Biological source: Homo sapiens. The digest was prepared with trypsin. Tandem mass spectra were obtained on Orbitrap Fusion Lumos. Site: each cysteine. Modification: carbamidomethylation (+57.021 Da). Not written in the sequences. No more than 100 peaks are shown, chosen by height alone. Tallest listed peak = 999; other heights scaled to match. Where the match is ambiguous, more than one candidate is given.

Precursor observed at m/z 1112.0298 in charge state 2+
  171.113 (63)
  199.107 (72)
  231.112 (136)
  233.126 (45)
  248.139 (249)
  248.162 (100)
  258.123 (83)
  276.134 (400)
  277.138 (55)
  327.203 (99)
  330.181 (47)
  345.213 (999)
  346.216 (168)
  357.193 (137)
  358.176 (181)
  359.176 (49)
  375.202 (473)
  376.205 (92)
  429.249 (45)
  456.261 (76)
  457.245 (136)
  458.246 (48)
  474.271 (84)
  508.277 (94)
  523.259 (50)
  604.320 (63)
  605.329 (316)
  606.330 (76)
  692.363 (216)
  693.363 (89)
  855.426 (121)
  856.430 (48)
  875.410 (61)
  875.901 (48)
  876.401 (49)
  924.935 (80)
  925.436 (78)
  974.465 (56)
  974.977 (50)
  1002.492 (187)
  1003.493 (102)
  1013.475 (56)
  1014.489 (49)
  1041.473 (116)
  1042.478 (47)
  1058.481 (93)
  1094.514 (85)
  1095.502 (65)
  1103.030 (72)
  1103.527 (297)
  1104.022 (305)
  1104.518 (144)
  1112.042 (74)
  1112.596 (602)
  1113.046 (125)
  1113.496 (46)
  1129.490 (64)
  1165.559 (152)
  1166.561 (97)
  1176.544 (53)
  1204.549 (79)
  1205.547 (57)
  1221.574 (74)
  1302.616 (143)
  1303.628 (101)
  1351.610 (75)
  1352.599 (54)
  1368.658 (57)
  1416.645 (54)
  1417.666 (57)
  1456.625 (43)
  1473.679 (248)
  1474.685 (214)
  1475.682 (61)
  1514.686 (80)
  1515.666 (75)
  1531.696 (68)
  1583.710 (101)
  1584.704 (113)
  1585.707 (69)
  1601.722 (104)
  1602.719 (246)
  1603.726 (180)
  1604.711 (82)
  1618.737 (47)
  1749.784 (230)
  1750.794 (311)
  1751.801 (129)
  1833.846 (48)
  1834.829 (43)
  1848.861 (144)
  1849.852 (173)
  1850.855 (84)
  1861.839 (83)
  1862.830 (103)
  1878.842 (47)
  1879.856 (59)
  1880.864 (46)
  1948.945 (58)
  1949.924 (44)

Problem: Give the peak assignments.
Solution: 248.162 y2; 345.213 y3; 508.277 y4; 605.329 y5; 692.363 y6; 855.426 y7; 1002.492 y8; 1165.559 y9; 1302.616 y10; 1416.645 y11; 1473.679 y12; 1602.719 y13; 1749.784 y14; 875.410 y14++; 1848.861 y15; 924.935 y15++; 974.465 y16++; 276.134 b2; 375.202 b3; 474.271 b4; 1221.574 b10; 1531.696 b12; 1618.737 b13; 1878.842 b15; 327.203 y3-H2O; 1584.704 y13-H2O; 258.123 b2-H2O; 357.193 b3-H2O; 358.176 b3-NH3; 456.261 b4-H2O; 457.245 b4-NH3; 604.320 b5-NH3; 1041.473 b9-NH3; 1204.549 b10-NH3; 1351.610 b11-NH3; 1514.686 b12-NH3; 1601.722 b13-NH3; 1861.839 b15-NH3; 248.139 a2; 1850.855 a15; 1103.030 parent-H2O++; 1103.527 parent-NH3++; 171.113 int(PT-CO); 199.107 int(PT); 277.138 b2 iso1; 346.216 y3 iso1; 359.176 b3-NH3 iso1; 376.205 b3 iso1; 458.246 b4-NH3 iso1; 606.330 y5 iso1; 693.363 y6 iso1; 856.430 y7 iso1; 925.436 y15++ iso1; 1003.493 y8 iso1; 1042.478 b9-NH3 iso1; 1104.022 parent-NH3++ iso1; 1104.518 parent-NH3++ iso2; 1166.561 y9 iso1; 1205.547 b10-NH3 iso1; 1303.628 y10 iso1; 1474.685 y12 iso1; 1475.682 y12 iso2; 1585.707 y13-H2O iso1; 1603.726 y13 iso1; 1750.794 y14 iso1; 1751.801 y14 iso2; 1849.852 y15 iso1; 1862.830 b15-NH3 iso1; 1879.856 b15 iso1; 1880.864 b15 iso2

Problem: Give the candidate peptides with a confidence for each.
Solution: QFVVFEGNHYFYSPYPTK, very high, 99%

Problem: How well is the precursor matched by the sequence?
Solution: m/z calculated: 1112.0309. Resulting error: -1.0 ppm.

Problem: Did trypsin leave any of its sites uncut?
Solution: The peptide contains none.

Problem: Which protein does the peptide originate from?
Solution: Dolichyl-diphosphooligosaccharide--protein glycosyltransferase subunit 1 (RPN1, P04843), residues 152 to 169.